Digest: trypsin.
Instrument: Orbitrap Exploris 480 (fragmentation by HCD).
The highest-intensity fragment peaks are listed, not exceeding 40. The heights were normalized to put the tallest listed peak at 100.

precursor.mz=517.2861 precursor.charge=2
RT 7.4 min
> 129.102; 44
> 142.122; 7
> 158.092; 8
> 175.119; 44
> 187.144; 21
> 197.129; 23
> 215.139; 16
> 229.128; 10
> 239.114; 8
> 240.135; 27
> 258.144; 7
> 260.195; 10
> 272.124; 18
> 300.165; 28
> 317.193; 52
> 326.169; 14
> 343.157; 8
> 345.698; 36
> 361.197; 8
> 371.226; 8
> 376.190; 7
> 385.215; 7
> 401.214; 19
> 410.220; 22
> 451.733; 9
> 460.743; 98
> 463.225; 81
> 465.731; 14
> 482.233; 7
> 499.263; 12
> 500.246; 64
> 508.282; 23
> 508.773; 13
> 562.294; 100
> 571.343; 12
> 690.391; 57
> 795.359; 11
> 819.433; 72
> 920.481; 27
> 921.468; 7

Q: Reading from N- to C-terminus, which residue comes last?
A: Arginine [R].

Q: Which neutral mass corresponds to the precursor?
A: 1032.558 Da, the result of (m/z minus 1.00728) times 2.

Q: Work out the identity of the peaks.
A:
  175.119 y1 +R
  376.190 y3 +SN
  463.225 y4 +S
  562.294 y5 +V
  690.391 y6 +K
  345.698 y6^2
  819.433 y7 +E
  410.220 y7^2
  920.481 y8 +T
  460.743 y8^2
  215.139 b2 +IT
  571.343 b5 +EKV
  158.092 y1-NH3
  401.214 y7-H2O^2
  451.733 y8-H2O^2
  197.129 b2-H2O
  326.169 b3-H2O
  187.144 a2
  508.282 precursor-H2O^2
  508.773 precursor-NH3^2
  240.135 int EK-H2O
  258.144 int EK

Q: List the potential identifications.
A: ITEKVSSNR
Conf.: confident

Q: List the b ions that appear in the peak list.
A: b2 and b5.

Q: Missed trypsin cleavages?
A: 1 found, after K4.

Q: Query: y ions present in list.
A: y1, y3, y4, y5, y6, y7 and y8.

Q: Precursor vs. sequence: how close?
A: Compared with the calculated m/z (517.2855), the error amounts to +1.2 ppm.